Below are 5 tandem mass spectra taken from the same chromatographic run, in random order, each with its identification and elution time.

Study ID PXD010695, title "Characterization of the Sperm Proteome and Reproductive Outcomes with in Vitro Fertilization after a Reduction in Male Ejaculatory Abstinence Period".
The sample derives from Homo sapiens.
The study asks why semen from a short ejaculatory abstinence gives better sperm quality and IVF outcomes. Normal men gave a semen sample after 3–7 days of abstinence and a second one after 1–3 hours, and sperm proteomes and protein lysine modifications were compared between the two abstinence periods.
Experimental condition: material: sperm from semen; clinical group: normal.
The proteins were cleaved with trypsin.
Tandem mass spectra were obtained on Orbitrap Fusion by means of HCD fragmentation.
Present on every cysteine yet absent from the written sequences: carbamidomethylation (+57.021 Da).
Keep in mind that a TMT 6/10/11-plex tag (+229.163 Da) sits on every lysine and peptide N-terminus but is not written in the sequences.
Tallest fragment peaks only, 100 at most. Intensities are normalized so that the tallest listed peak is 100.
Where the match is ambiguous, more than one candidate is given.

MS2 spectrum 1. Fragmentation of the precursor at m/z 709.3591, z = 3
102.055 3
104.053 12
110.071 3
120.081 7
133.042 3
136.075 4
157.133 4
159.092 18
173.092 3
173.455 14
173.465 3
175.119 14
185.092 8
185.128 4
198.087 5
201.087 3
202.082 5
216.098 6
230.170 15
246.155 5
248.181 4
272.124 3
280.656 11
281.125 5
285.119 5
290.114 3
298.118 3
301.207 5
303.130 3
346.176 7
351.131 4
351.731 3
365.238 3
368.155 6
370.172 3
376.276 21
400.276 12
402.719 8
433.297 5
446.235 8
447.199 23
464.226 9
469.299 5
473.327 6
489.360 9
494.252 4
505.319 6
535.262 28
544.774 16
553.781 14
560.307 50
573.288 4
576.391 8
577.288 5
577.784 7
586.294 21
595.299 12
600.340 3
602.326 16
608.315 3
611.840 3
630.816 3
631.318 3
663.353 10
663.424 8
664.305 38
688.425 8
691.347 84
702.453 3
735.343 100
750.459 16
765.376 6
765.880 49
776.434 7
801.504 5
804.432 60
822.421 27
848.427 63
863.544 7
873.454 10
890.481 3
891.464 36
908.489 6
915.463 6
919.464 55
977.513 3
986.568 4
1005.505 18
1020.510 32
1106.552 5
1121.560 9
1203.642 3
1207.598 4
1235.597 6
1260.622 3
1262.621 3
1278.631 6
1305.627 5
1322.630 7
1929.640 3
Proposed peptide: AVCMLSNTTAIAEAW(diox)AR [probable, 90%]
Matched peaks:
* 102.06 = imm E
* 104.05 = imm M
* 133.04 = imm C(cam)
* 157.13 = int(AI-CO)
* 159.09 = imm W
* 173.09 = int(TA)
* 175.12 = y1
* 185.13 = int(AI)
* 198.09 = int(NT-H2O)
* 201.09 = int(AE)
* 202.08 = int(SN)
* 216.10 = int(NT)
* 230.17 = cleaved tag
* 246.16 = y2
* 272.12 = int(AEA)
* 285.12 = int(SNT-H2O)
* 290.11 = int(AW(diox))
* 301.21 = b1
* 303.13 = int(SNT)
* 400.28 = b2
* 447.20 = y3-NH3
* 464.23 = y3
* 535.26 = y4
* 560.31 = b3
* 663.35 = a4
* 664.31 = y5
* 691.35 = b4
* 735.34 = y6
* 776.43 = a5
* 804.43 = b5
* 848.43 = y7
* 873.45 = b6-H2O
* 891.46 = b6
* 919.46 = y8
* 977.51 = a7
* 1005.51 = b7
* 1020.51 = y9
* 1106.55 = b8
* 1121.56 = y10
* 1207.60 = b9
* 1235.60 = y11
* 1260.62 = b10-H2O
* 1278.63 = b10
* 1322.63 = y12
Retention time: 32.7 min

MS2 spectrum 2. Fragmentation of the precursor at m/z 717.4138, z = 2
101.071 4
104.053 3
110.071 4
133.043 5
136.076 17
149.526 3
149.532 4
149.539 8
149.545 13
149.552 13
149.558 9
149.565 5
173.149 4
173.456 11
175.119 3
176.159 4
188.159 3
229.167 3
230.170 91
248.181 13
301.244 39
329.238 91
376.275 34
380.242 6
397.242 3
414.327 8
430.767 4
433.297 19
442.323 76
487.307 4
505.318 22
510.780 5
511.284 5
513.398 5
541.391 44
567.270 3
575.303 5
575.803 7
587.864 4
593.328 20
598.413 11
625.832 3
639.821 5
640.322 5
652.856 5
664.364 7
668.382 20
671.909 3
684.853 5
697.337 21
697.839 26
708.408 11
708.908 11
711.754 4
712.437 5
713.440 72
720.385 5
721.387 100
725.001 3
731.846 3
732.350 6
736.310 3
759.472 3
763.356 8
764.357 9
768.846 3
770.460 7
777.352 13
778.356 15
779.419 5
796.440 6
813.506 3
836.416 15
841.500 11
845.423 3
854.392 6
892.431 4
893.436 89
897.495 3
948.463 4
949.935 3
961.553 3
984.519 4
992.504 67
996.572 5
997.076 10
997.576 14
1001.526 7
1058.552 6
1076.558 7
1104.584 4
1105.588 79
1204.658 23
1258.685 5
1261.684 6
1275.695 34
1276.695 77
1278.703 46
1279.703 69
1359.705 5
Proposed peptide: VIVGDGACGK [confident, 99%]
Matched peaks:
* 133.04 = imm C(cam)
* 230.17 = cleaved tag
* 301.24 = a1
* 329.24 = b1
* 376.28 = y1
* 414.33 = a2
* 433.30 = y2
* 442.32 = b2
* 513.40 = a3
* 541.39 = b3
* 593.33 = y3
* 598.41 = b4
* 664.36 = y4
* 708.41 = precursor-H2O^2
* 708.91 = precursor-H2O^2 iso1
* 713.44 = b5
* 721.39 = y5
* 770.46 = b6
* 813.51 = a7
* 836.42 = y6
* 841.50 = b7
* 893.44 = y7
* 992.50 = y8
* 1001.53 = b8
* 1058.55 = b9
* 1105.59 = y9
Retention time: 19.3 min

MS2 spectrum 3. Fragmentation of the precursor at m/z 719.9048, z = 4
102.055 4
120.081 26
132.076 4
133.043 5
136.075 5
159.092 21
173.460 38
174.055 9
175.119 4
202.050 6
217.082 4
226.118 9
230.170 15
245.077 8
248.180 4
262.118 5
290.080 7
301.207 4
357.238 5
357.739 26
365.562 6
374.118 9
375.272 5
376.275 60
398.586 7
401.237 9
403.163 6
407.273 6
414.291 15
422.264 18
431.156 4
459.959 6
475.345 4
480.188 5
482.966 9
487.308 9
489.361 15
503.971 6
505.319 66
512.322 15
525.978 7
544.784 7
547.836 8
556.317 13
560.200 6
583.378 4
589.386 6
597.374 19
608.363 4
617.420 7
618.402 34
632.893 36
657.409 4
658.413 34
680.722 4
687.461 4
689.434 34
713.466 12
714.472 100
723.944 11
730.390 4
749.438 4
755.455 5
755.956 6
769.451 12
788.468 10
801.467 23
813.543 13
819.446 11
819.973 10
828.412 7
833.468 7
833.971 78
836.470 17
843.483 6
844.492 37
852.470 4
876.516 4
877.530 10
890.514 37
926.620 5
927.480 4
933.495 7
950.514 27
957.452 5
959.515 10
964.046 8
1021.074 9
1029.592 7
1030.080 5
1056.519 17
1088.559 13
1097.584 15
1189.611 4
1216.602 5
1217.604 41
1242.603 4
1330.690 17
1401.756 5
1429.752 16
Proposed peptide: AHIKDAVALCELFNW(diox)LEK [probable, 90%]
Matched peaks:
* 102.06 = imm E
* 120.08 = imm F
* 133.04 = imm C(cam)
* 159.09 = imm W
* 230.17 = cleaved tag
* 262.12 = int(FN)
* 290.08 = int(CE)
* 301.21 = b1
* 365.56 = b6^3
* 376.28 = y1
* 398.59 = b7^3
* 403.16 = int(LCE)
* 422.26 = b8^3
* 459.96 = b9^3
* 480.19 = int(FNW(diox))
* 487.31 = y2-H2O
* 505.32 = y2
* 512.32 = b5^2
* 547.84 = b6^2
* 556.32 = b11^3
* 597.37 = b7^2
* 618.40 = y3
* 632.89 = b8^2
* 657.41 = int(IKDA)
* 689.43 = b9^2
* 769.45 = b10^2
* 819.45 = y4-NH3
* 833.97 = b11^2
* 836.47 = y4
* 890.51 = b12^2
* 927.48 = y13^2
* 933.50 = y5-NH3
* 950.51 = y5
* 964.05 = b13^2
* 1021.07 = b14^2
* 1097.58 = y6
Retention time: 34.8 min

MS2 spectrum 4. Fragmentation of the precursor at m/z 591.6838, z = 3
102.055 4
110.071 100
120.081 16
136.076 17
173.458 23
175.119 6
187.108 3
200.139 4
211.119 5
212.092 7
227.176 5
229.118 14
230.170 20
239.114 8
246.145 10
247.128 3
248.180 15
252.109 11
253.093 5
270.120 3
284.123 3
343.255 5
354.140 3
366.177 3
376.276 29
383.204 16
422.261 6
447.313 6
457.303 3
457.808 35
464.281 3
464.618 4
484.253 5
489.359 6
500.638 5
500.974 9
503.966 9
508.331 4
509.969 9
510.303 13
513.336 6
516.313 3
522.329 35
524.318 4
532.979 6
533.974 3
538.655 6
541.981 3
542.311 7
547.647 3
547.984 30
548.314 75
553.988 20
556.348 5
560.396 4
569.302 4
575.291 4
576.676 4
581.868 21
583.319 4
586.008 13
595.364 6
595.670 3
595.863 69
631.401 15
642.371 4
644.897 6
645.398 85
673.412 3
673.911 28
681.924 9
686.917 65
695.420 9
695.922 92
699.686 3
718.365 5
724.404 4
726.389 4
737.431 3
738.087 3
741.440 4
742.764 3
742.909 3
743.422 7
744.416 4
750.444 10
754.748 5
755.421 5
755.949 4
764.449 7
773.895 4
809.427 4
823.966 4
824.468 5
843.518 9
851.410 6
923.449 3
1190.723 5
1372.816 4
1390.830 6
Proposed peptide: IKVDEFVTHNL [confident, 99%]
Matched peaks:
* 102.06 = imm E
* 110.07 = imm H
* 120.08 = imm F
* 211.12 = int(TH-CO)
* 229.12 = y2-NH3
* 230.17 = cleaved tag
* 239.11 = int(TH)
* 246.15 = y2
* 252.11 = int(HN)
* 343.26 = b1
* 366.18 = y3-NH3
* 383.20 = y3
* 457.81 = b4^2
* 484.25 = y4
* 522.33 = b5^2
* 583.32 = y5
* 586.01 = precursor-NH3^3
* 595.86 = b6^2
* 645.40 = b7^2
* 686.92 = b8-H2O^2
* 695.92 = b8^2
* 764.45 = b9^2
* 1190.72 = b6
* 1372.82 = b8-H2O
* 1390.83 = b8
Retention time: 27.9 min

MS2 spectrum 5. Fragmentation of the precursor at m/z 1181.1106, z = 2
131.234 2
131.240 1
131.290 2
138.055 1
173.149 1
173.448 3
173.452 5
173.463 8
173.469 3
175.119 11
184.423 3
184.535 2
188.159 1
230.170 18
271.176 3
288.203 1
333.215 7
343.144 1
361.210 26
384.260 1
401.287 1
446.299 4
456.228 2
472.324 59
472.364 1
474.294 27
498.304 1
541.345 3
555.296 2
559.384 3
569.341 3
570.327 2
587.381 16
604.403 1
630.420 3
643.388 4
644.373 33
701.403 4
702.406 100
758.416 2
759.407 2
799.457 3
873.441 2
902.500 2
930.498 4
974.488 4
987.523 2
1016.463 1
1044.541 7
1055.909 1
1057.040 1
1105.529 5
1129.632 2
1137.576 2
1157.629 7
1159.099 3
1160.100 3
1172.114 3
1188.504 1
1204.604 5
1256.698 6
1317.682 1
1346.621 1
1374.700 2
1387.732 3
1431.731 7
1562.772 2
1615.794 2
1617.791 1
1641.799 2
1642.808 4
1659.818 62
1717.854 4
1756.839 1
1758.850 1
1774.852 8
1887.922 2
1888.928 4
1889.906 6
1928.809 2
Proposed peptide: MLLDPMGGIVMTNDGN(deam)AILR [confident, 99%]
Matched peaks:
* 175.12 = y1
* 230.17 = cleaved tag
* 271.18 = y2-NH3
* 288.20 = y2
* 333.22 = a1
* 343.14 = int(PMGG)
* 361.21 = b1
* 384.26 = y3-NH3
* 401.29 = y3
* 446.30 = a2
* 456.23 = int(PMGGI)
* 472.32 = y4
* 474.29 = b2
* 555.30 = int(PMGGIV)
* 559.38 = a3
* 570.33 = y5-NH3
* 587.38 = b3
* 644.37 = y6
* 702.41 = b4
* 759.41 = y7
* 799.46 = b5
* 873.44 = y8
* 902.50 = a6
* 930.50 = b6
* 974.49 = y9
* 987.52 = b7
* 1044.54 = b8
* 1105.53 = y10
* 1129.63 = a9
* 1157.63 = b9
* 1172.11 = precursor-H2O^2
* 1204.60 = y11
* 1256.70 = b10
* 1317.68 = y12
* 1374.70 = y13
* 1387.73 = b11
* 1431.73 = y14
* 1562.77 = y15
* 1641.80 = y16-H2O
* 1659.82 = y16
* 1717.85 = b14
* 1887.92 = y18
* 1888.93 = y18 iso1
* 1889.91 = b16
Retention time: 35.3 min